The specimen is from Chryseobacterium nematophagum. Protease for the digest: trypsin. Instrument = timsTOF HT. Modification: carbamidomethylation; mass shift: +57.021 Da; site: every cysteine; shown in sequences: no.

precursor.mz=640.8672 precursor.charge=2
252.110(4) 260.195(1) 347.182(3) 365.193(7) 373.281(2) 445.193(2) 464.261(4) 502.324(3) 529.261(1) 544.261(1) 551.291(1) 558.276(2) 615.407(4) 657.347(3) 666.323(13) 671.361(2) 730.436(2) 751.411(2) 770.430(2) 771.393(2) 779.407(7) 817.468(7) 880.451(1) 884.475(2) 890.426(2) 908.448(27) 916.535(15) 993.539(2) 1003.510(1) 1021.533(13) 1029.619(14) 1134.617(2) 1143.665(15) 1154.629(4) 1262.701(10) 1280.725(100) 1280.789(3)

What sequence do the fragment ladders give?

With m/z 640.8672 and charge 2+, the precursor has a neutral mass of 1279.720 Da.

y series | from C-terminus | start H2O + H+ (19.018):
y2 260.195: +241.177 = a gap that may be K + L/I (this step gives no order)
y3 373.281: +113.086 = L/I
y4 502.324: +129.043 = E
y5 615.407: +113.083 = L/I
y6 730.436: +115.029 = D
y7 817.468: +87.032 = S
y8 916.535: +99.067 = V
y9 1029.619: +113.084 = L/I
y10 1143.665: +114.046 = N
The whole peptide (MH+) lies 137.06 above the last y ion, matching H

b series, read from the N-terminus, starting from a proton (1.007):
b2 252.110: +251.103 = a gap that may be H + N (this step gives no order)
b3 365.193: +113.083 = L/I
b4 464.261: +99.068 = V
b5 551.291: +87.030 = S
b6 666.323: +115.032 = D
b7 779.407: +113.084 = L/I
b8 908.448: +129.041 = E
b9 1021.533: +113.085 = L/I
b10 1134.617: +113.084 = L/I
Interval from the last b ion to the full peptide (MH+ less H2O): 128.10 = K

The spectrum matches HNIVSDIELIK, whose calculated mass is 1279.714 Da. Caveat: nothing in these steps tells L from I.

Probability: 0.99
Annotated peaks: 260.20 [y2 +IK]; 373.28 [y3 +L]; 502.32 [y4 +E]; 615.41 [y5 +I]; 730.44 [y6 +D]; 817.47 [y7 +S]; 916.54 [y8 +V]; 1029.62 [y9 +I]; 1143.67 [y10 +N]; 252.11 [b2 +HN]; 365.19 [b3 +I]; 464.26 [b4 +V]; 551.29 [b5 +S]; 666.32 [b6 +D]; 779.41 [b7 +I]; 908.45 [b8 +E]; 1021.53 [b9 +L]; 1134.62 [b10 +I]; 347.18 [b3-H2O]; 751.41 [a7]; 880.45 [a8]; 993.54 [a9]; 1280.73 [prec]; 445.19 [internal SDIE]